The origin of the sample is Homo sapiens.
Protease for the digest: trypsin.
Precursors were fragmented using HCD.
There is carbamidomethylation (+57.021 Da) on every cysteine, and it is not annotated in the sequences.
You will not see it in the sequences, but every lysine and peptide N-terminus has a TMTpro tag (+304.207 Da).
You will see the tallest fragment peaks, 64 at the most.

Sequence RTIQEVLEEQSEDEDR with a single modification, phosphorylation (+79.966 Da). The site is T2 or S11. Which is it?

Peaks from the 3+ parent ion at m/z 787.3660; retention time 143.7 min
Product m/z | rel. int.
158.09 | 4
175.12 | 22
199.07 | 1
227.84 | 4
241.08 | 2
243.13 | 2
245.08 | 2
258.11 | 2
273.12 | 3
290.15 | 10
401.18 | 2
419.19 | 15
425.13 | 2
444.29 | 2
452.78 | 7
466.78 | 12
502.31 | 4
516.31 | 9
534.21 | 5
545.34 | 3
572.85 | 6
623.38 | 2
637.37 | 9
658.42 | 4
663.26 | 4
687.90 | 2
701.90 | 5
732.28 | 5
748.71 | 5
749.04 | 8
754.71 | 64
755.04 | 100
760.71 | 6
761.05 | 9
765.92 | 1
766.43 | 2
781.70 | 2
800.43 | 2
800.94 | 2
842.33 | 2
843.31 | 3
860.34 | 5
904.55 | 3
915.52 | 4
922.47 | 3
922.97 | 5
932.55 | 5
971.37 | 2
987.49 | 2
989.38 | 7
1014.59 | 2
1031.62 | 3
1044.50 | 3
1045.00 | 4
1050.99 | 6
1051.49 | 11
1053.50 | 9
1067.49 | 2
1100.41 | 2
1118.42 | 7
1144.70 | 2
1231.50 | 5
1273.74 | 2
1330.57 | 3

Localization to S11 is in line with b5++ at 466.78, b6++ at 516.31 and b8++ at 637.37; localization to T2 is not. The modification is assigned to S11: RTIQEVLEEQS[Phospho]EDEDR.

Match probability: 99%
Assigned peaks:
m/z 175.12: y1
m/z 290.15: y2
m/z 419.19: y3
m/z 534.21: y4
m/z 663.26: y5
m/z 932.55: b5
m/z 466.78: b5++
m/z 1031.62: b6
m/z 516.31: b6++
m/z 1144.70: b7
m/z 572.85: b7++
m/z 1273.74: b8
m/z 637.37: b8++
m/z 701.90: b9++
m/z 765.92: b10++
m/z 158.09: y1-NH3
m/z 273.12: y2-NH3
m/z 401.18: y3-H2O
m/z 732.28: y6-H3PO4
m/z 860.34: y7-H3PO4
m/z 989.38: y8-H3PO4
m/z 1118.42: y9-H3PO4
m/z 1231.50: y10-H3PO4
m/z 1330.57: y11-H3PO4
m/z 545.34: b2-NH3
m/z 658.42: b3-NH3
m/z 915.52: b5-NH3
m/z 1014.59: b6-NH3
m/z 800.43: b11-H3PO4++
m/z 922.47: b13-H3PO4++
m/z 1044.50: b15-H3PO4++
m/z 904.55: a5
m/z 754.71: p-H3PO4+++
m/z 781.70: p-NH3+++
m/z 243.13: int LE
m/z 245.08: int ED
m/z 258.11: int QE
m/z 755.04: p-H3PO4+++ M+1
m/z 766.43: b10++ M+1
m/z 800.94: b11-H3PO4++ M+1
m/z 922.97: b13-H3PO4++ M+1
m/z 1045.00: b15-H3PO4++ M+1